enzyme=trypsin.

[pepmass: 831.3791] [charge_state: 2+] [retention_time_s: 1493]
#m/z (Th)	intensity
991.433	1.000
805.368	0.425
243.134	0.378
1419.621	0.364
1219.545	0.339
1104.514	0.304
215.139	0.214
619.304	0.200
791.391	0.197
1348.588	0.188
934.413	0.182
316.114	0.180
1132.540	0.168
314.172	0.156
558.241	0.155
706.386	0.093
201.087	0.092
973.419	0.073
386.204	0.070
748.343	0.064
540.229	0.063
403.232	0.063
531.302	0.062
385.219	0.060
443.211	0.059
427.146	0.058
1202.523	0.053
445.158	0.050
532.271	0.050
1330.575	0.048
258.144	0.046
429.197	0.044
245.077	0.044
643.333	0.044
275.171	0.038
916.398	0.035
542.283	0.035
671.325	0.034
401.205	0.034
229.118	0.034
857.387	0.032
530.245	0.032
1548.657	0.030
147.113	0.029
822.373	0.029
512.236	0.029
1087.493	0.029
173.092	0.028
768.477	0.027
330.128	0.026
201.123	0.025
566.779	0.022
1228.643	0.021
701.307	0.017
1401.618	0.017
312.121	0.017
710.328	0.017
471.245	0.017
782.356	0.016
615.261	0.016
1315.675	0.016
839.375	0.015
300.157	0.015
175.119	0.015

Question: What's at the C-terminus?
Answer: Lysine (K).

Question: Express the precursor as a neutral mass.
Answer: (m/z − 1.00728) × 2 = 1660.744 Da.

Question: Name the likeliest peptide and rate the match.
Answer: LEAEDLGEGESEQQK 99%

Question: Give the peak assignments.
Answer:
y1	147.11
internal-EA-28	173.09
internal-EA	201.09
internal-DL-28	201.12
a2	215.14
internal-DL	229.12
b2	243.13
internal-ED	245.08
y2-17	258.14
y2	275.17
internal-LGE	300.16
internal-EAE-18	312.12
b3	314.17
internal-AED	316.11
internal-EAE	330.13
y3-18	385.22
y3-17	386.20
y3	403.23
internal-AEDL	429.20
b4	443.21
internal-EAED	445.16
a5	530.25
y4	532.27
b5-18	540.23
b5	558.24
y5	619.30
a6	643.33
b6	671.33
y13-18^2+	701.31
y6	748.34
y7	805.37
p-18^2+	822.37
b8-18	839.38
b8	857.39
y8-18	916.40
y8	934.41
y9-18	973.42
y9	991.43
y10-17	1087.49
y10	1104.51
y11-17	1202.52
y11	1219.55
y12-18	1330.58
y12	1348.59
y13-18	1401.62
y13	1419.62
y14	1548.66

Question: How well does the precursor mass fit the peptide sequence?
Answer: Error +0.5 ppm vs. calculated m/z 831.3787.